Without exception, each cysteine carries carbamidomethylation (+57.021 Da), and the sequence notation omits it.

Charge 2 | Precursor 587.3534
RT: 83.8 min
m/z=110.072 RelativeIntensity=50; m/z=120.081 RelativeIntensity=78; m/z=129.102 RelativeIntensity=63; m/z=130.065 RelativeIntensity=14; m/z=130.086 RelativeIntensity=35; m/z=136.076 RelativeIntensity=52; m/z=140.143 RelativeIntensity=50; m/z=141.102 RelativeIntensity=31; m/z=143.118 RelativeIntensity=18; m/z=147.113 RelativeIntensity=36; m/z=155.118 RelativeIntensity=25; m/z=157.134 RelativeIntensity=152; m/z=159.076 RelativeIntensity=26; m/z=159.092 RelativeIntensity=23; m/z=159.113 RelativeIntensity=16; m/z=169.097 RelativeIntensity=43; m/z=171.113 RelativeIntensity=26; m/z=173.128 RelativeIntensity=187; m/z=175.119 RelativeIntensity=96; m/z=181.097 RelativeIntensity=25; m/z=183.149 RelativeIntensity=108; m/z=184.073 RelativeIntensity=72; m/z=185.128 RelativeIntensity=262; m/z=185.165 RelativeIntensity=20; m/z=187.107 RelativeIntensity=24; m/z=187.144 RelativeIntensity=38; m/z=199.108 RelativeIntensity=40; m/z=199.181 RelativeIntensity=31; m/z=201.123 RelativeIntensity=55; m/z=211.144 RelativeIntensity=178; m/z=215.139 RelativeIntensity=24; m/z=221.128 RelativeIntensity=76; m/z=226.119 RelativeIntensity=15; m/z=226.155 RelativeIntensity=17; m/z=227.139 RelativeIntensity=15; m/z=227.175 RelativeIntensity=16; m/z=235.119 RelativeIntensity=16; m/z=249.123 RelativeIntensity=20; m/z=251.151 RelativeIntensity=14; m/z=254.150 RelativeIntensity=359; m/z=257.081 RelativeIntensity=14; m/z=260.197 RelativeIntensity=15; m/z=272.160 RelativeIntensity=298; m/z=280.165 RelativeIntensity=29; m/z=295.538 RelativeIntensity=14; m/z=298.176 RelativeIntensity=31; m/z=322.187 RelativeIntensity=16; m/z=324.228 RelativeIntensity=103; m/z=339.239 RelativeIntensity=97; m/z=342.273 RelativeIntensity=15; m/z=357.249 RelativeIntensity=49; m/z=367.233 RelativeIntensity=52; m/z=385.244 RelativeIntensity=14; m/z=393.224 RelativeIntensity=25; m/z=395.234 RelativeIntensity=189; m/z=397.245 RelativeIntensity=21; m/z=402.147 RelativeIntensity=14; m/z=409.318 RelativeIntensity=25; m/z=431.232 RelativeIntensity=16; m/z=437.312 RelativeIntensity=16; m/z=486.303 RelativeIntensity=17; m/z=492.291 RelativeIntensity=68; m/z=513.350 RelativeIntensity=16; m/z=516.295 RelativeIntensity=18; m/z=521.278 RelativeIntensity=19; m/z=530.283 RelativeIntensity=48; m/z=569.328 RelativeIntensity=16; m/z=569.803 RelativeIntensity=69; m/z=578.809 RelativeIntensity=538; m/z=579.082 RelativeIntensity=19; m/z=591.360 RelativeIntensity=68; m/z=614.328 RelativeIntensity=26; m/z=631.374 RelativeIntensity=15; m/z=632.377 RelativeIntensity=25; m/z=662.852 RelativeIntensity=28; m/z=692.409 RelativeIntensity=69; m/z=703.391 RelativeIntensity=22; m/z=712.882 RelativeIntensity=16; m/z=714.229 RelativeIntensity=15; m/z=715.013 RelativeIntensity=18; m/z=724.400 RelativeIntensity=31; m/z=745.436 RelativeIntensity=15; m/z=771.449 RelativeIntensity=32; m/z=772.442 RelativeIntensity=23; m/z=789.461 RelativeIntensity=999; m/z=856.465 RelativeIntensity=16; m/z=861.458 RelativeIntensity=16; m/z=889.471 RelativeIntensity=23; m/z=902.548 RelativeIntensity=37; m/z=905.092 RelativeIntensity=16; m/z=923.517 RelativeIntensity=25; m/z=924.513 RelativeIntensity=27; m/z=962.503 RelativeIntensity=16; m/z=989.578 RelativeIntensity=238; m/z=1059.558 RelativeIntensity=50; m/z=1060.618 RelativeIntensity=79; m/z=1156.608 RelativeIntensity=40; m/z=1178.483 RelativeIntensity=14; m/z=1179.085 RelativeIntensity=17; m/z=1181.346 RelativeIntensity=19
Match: IASLPTVVAFR
Probability: 0.99
Molecular formula: C55H92N14O14
Precursor error: +0.4 ppm
Share of listed intensity explained: 62%
Stretches of unproven order: none
Assigned peaks:
789.461: y7
254.150: b3-18
272.160: b3
185.128: b2
989.578: y9
395.234: y7^2
173.128: internal SL-28
211.144: internal LP
157.134: a2
183.149: internal LP-28
175.119: y1
1060.618: y10
120.081: imm(F)
692.409: y6
492.291: y4
591.360: y5
201.123: internal SL
367.233: b4-18
357.249: a4
199.108: internal PT
902.548: y8
771.449: y7-18
298.176: internal SLP
280.165: internal SLP-18
159.076: internal AS
171.113: internal VA
181.097: internal PT-18
393.224: y3
772.442: y7-17
397.245: internal PTVV
143.118: internal VA-28
322.187: y2
385.244: b4

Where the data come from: Taxonomy: Phaffia rhodozyma. Sample details: strain: CBS 6938; material: cells; time: 12 h culture; extract: K-ε-GG ubiquitin remnant peptide enrichment. Proteins were digested with trypsin. Spectra were recorded on Q Exactive HF-X using HCD fragmentation.